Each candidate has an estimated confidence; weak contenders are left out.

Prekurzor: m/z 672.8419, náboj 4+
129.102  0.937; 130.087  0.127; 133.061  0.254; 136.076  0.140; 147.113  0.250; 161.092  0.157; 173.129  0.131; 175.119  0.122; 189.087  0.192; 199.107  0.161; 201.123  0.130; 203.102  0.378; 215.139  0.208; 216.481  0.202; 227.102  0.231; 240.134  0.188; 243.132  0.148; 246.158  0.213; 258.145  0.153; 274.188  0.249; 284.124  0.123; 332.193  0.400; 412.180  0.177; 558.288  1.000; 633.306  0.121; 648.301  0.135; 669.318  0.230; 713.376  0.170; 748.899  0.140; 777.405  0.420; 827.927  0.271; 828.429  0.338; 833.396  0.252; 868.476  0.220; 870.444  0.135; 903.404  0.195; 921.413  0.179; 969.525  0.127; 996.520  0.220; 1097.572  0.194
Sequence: STTEKASESLTGAGDRIAGAVQPEGQK
Confidence: 0.90
Chemical formula: C110H186N34O44 | Error: +0.8 ppm | Intensity explained: 70% | Bonds covered: 9 of 26 | Order not shown by the fragments: S1-T2, T3-S9, G14-Q22, P23-E24, G25-Q26
Assignments: 129.10 = y1-H2O | 130.09 = y1-NH3 | 147.11 = y1 | 161.09 = a2 | 173.13 = internal-SL-CO | 189.09 = b2 | 199.11 = internal-PE-CO | 201.12 = internal-SL | 203.10 = internal-TT | 215.14 = internal-LT | 227.10 = internal-PE | 258.15 = y2-NH3 | 284.12 = internal-PEG | 332.19 = y3 | 412.18 = internal-QPEG | 558.29 = y5 | 669.32 = y6-NH3 | 713.38 = y14^2 | 748.90 = y15^2 | 777.41 = y16^2 | 827.93 = y17^2 | 828.43 = y17^2 isotope | 903.40 = b9-H2O | 921.41 = b9

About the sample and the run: Conditions of this sample: organism: Alternaria alternata; material: resting conidia. Protease used: trypsin. Analysis was carried out on Q Exactive.